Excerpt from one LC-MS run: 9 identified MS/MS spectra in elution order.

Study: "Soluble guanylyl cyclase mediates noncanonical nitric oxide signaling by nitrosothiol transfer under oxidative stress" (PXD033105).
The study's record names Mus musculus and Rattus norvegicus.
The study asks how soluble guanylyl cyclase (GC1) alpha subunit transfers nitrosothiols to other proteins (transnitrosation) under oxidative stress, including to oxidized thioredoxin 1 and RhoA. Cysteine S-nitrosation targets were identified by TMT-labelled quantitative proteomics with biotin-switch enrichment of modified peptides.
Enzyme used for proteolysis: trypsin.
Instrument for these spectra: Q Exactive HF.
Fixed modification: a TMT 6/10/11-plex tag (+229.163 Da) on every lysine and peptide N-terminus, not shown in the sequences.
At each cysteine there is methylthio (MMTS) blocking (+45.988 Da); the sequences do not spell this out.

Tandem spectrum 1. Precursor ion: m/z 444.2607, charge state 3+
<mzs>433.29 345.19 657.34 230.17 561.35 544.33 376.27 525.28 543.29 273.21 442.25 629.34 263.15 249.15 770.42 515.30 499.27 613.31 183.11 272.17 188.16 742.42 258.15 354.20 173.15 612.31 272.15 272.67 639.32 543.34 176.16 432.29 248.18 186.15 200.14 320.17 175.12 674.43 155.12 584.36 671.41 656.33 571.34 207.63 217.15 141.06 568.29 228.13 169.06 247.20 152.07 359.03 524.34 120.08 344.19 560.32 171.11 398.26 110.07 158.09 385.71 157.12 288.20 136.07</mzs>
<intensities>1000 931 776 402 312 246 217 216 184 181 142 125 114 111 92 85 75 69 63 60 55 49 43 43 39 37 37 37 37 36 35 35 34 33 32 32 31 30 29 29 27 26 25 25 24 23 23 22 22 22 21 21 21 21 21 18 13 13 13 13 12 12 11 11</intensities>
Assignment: DPTNLQGK
Estimated confidence: very high
Chemical formula: C52[13C]8H101N13[15N]2O18 | Precursor mass error: -4.2 ppm | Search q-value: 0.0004 | Neutral mass: 1329.760 Da
Peaks accounted for: 433.29 -> y2, 345.19 -> b1, 657.34 -> b4, 230.17 -> cleaved tag, 561.35 -> y3, 544.33 -> y3-17, 376.27 -> y1, 525.28 -> b3-18, 543.29 -> b3, 442.25 -> b2, 629.34 -> a4, 770.42 -> b5, 515.30 -> a3, 742.42 -> a5, 272.67 -> y3-17^2+, 639.32 -> b4-18, 543.34 -> y3-18, 200.14 -> NL-28 internal, 674.43 -> y4, 217.15 -> y2^2+, 228.13 -> NL internal

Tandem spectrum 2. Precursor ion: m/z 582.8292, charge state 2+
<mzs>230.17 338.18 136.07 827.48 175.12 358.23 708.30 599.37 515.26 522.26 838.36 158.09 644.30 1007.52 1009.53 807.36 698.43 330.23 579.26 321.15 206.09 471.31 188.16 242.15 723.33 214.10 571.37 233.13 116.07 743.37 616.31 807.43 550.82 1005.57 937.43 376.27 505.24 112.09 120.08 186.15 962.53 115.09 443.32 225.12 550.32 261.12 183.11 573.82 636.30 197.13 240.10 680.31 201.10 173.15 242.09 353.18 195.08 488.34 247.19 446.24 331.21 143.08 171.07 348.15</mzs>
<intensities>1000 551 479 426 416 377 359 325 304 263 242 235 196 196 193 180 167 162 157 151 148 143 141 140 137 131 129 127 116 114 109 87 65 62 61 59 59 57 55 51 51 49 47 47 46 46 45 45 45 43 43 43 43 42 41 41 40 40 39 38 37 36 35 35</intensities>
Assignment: QLQVEYR
Estimated confidence: very high
Chemical formula: C49[13C]4H86N13[15N]O15 | Precursor mass error: -5.4 ppm | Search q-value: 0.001 | Neutral mass: 1163.644 Da
Peaks accounted for: 230.17 -> cleaved tag, 338.18 -> y2, 136.07 -> immonium Y, 827.48 -> b5, 175.12 -> y1, 358.23 -> b1, 599.37 -> b3, 158.09 -> y1-17, 698.43 -> b4, 330.23 -> a1, 321.15 -> y2-17, 471.31 -> b2, 571.37 -> a3, 807.43 -> y6, 112.09 -> immonium R-17, 443.32 -> a2
Probable second peptide in the scan: M[Oxidation]SDEVVDSNPYSR [z=3] - 522.26 -> y4, 579.26 -> b3, 636.30 -> y5, 708.30 -> b4, 723.33 -> y6, 807.36 -> b5, 838.36 -> y7, 937.43 -> y8

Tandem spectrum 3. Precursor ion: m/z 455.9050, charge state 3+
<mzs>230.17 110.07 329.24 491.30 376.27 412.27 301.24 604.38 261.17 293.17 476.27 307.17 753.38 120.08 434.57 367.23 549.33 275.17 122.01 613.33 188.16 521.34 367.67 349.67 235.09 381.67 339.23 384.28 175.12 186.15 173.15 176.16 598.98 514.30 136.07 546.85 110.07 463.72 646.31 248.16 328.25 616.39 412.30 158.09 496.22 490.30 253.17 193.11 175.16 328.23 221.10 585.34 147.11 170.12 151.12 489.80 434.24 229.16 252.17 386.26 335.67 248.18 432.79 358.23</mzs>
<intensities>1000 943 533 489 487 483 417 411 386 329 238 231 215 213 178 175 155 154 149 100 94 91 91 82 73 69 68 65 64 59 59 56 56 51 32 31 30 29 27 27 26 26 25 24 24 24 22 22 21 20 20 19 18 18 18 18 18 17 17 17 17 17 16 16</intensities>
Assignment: VM[Oxidation]HCLDK
Estimated confidence: very high
Chemical formula: C52[13C]8H102N12[15N]2O15S3 | Precursor mass error: -6.5 ppm | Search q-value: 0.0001 | Neutral mass: 1364.693 Da
Peaks accounted for: 230.17 -> cleaved tag, 110.07 -> immonium H, 329.24 -> b1, 491.30 -> y2, 376.27 -> y1, 412.27 -> b2-64, 301.24 -> a1, 604.38 -> y3, 476.27 -> b2, 307.17 -> b3^2+, 753.38 -> y4, 434.57 -> parent-64^3+, 549.33 -> b3-64, 613.33 -> b3, 381.67 -> b4^2+, 585.34 -> a3

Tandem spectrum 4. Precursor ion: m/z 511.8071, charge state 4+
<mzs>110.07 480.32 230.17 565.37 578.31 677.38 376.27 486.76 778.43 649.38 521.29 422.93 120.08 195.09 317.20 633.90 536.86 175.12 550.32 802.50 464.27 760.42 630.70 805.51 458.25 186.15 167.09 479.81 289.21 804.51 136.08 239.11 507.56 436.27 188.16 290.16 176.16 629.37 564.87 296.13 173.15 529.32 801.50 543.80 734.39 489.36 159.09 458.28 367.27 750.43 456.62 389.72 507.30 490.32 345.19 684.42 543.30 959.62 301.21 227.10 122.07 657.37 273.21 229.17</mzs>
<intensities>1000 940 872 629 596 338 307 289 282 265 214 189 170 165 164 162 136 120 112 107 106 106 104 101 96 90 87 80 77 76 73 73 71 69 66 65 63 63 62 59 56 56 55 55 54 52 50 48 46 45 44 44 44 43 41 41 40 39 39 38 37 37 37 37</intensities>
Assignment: SFGGVTHGLPEKK
Estimated confidence: very high
Chemical formula: C85[13C]12H157N20[15N]3O24 | Precursor mass error: -4.5 ppm | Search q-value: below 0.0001 | Neutral mass: 2043.199 Da
Peaks accounted for: 110.07 -> immonium H, 480.32 -> y4^2+, 230.17 -> cleaved tag, 565.37 -> y6^2+, 578.31 -> b4, 677.38 -> b5, 376.27 -> y1, 486.76 -> b8^2+, 778.43 -> b6, 649.38 -> a5, 521.29 -> b3, 422.93 -> y7^3+, 120.08 -> immonium F, 195.09 -> HG internal, 317.20 -> b1, 633.90 -> y7^2+, 536.86 -> y5^2+, 550.32 -> a4, 464.27 -> b2, 760.42 -> b6-18, 458.25 -> b7^2+, 167.09 -> HG-28 internal, 289.21 -> a1, 239.11 -> TH internal, 507.56 -> parent-18^4+ M+1, 436.27 -> a2, 296.13 -> THG internal, 367.27 -> y2^2+, 750.43 -> a6, 456.62 -> y8^3+, 507.30 -> parent-18^4+, 684.42 -> y8^2+, 543.30 -> b9^2+, 959.62 -> y4, 227.10 -> PE internal

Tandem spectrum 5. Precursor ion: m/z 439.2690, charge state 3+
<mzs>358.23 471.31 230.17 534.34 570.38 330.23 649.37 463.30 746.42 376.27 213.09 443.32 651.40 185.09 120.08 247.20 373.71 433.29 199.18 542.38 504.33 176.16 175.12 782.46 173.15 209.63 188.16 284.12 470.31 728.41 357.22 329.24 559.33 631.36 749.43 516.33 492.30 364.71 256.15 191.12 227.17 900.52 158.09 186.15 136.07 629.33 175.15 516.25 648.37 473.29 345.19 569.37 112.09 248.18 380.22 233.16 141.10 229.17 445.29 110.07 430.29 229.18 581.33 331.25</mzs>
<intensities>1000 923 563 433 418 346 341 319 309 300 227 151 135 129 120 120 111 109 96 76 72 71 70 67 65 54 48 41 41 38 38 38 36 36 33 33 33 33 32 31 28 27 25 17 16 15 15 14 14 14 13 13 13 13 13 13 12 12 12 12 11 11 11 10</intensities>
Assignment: QLVPDASK
Estimated confidence: very high
Chemical formula: C53[13C]8H104N12[15N]2O17 | Precursor mass error: -4.6 ppm | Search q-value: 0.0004 | Neutral mass: 1314.785 Da
Peaks accounted for: 358.23 -> b1, 471.31 -> b2, 230.17 -> cleaved tag, 534.34 -> y3, 570.38 -> b3, 330.23 -> a1, 649.37 -> y4, 463.30 -> y2, 746.42 -> y5, 376.27 -> y1, 213.09 -> PD internal, 443.32 -> a2, 185.09 -> PD-28 internal, 373.71 -> y5^2+, 542.38 -> a3, 782.46 -> b5, 284.12 -> PDA internal, 728.41 -> y5-18, 631.36 -> y4-18, 516.33 -> y3-18, 364.71 -> y5-18^2+, 445.29 -> y2-18

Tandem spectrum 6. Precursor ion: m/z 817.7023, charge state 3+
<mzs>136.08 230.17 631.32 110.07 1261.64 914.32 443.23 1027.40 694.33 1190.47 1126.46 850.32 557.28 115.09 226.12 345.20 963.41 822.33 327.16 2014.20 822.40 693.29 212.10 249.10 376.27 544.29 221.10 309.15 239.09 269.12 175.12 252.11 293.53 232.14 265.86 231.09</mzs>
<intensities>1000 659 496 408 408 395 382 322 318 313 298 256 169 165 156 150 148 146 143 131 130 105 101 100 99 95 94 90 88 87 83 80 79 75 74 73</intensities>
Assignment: DM[Oxidation]GSCEIYPQTIQHNPNGR
Estimated confidence: very high
Chemical formula: C98[13C]4H160N29[15N]O34S3 | Precursor mass error: -5.3 ppm | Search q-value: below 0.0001 | Neutral mass: 2450.085 Da
Peaks accounted for: 136.08 -> immonium Y, 230.17 -> cleaved tag, 631.32 -> y11^2+, 110.07 -> immonium H, 1261.64 -> y11, 914.32 -> b6, 443.23 -> y4, 1027.40 -> b7, 694.33 -> y6, 1190.47 -> b8, 1126.46 -> b8-64, 850.32 -> b6-64, 557.28 -> y5, 226.12 -> PQ internal, 345.20 -> b1, 963.41 -> b7-64, 327.16 -> PQT internal, 822.40 -> y7, 212.10 -> NP internal, 309.15 -> PQT-18 internal, 269.12 -> PNG internal, 175.12 -> y1, 252.11 -> HN internal, 232.14 -> y2

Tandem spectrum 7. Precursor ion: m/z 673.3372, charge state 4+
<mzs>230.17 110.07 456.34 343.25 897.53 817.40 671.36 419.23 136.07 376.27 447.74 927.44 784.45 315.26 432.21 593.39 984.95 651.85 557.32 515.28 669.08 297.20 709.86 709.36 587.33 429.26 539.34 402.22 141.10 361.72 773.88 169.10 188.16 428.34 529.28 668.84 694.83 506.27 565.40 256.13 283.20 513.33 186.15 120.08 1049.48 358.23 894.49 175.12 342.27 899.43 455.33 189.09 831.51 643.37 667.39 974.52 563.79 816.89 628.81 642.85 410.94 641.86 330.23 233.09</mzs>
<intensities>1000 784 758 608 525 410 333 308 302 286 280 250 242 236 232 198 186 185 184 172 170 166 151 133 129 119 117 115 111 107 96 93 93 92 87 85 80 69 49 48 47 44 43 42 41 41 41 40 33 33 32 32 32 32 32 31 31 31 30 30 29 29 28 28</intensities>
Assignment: IIHEDGYSEDECKQYK
Estimated confidence: very high
Chemical formula: C109[13C]12H187N24[15N]3O37S2 | Precursor mass error: -5.2 ppm | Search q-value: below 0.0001 | Neutral mass: 2689.320 Da
Peaks accounted for: 230.17 -> cleaved tag, 110.07 -> immonium H, 456.34 -> b2, 343.25 -> b1, 817.40 -> y9^2+, 419.23 -> b5^2+, 136.07 -> immonium Y, 376.27 -> y1, 447.74 -> b6^2+, 927.44 -> y11^2+, 315.26 -> a1, 593.39 -> b3, 984.95 -> y12^2+, 651.85 -> y6^2+, 669.08 -> parent-17^4+, 297.20 -> b3^2+, 709.86 -> y7^2+ M+1, 709.36 -> y7^2+, 587.33 -> y5^2+, 539.34 -> y2, 361.72 -> b4^2+, 773.88 -> y8^2+, 428.34 -> a2, 529.28 -> b7^2+, 668.84 -> parent-18^4+, 694.83 -> b10^2+, 565.40 -> a3, 1049.48 -> y13^2+, 894.49 -> b6, 667.39 -> y3, 563.79 -> b8-18^2+, 642.85 -> y6-18^2+

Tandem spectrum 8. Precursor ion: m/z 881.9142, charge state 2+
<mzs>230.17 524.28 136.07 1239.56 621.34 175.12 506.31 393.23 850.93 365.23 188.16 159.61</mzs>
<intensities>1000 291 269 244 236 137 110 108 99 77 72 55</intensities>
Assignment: YLDSTEDADSYVR
Estimated confidence: high
Chemical formula: C73[13C]4H116N17[15N]O29 | Precursor mass error: -6.9 ppm | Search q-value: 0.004 | Neutral mass: 1761.814 Da
Peaks accounted for: 230.17 -> cleaved tag, 524.28 -> y4, 136.07 -> immonium Y, 1239.56 -> b9, 621.34 -> b3, 175.12 -> y1, 506.31 -> b2, 393.23 -> b1, 365.23 -> a1

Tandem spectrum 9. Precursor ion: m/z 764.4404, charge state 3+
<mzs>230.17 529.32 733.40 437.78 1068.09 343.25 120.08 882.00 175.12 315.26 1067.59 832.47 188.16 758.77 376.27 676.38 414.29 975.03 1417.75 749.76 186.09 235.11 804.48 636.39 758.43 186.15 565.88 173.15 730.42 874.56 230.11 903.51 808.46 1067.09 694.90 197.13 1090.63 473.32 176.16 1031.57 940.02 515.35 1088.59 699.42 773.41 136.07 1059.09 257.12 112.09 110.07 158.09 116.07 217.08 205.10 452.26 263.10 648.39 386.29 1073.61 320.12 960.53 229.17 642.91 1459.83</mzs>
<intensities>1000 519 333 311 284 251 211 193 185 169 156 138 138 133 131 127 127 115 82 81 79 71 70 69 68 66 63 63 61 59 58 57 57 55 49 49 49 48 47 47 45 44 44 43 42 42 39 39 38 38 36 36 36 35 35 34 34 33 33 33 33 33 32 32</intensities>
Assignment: LADFGVAGQLTDTQIKR
Estimated confidence: very high
Chemical formula: C96[13C]8H173N25[15N]2O30 | Precursor mass error: -2.5 ppm | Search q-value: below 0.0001 | Neutral mass: 2290.299 Da
Peaks accounted for: 230.17 -> cleaved tag, 529.32 -> b3, 733.40 -> b5, 437.78 -> y5^2+, 343.25 -> b1, 120.08 -> immonium F, 882.00 -> y14^2+, 175.12 -> y1, 315.26 -> a1, 832.47 -> b6, 758.77 -> parent-17^3+, 676.38 -> b4, 414.29 -> b2, 975.03 -> y16^2+, 1417.75 -> b12, 186.09 -> GQ internal, 235.11 -> DF-28 internal, 804.48 -> a6, 758.43 -> parent-18^3+, 730.42 -> y11^2+, 874.56 -> y5, 230.11 -> TQ internal, 903.51 -> b7, 808.46 -> y13^2+, 694.90 -> y10^2+, 1090.63 -> y7, 515.35 -> y2-17, 1088.59 -> b9, 1059.09 -> b16^2+, 257.12 -> AGQ internal, 112.09 -> immonium R-17, 158.09 -> y1-17, 217.08 -> TD internal, 205.10 -> FG internal, 263.10 -> DF internal, 648.39 -> a4, 386.29 -> a2, 1073.61 -> y7-17, 320.12 -> DFG internal, 960.53 -> b8, 1459.83 -> y11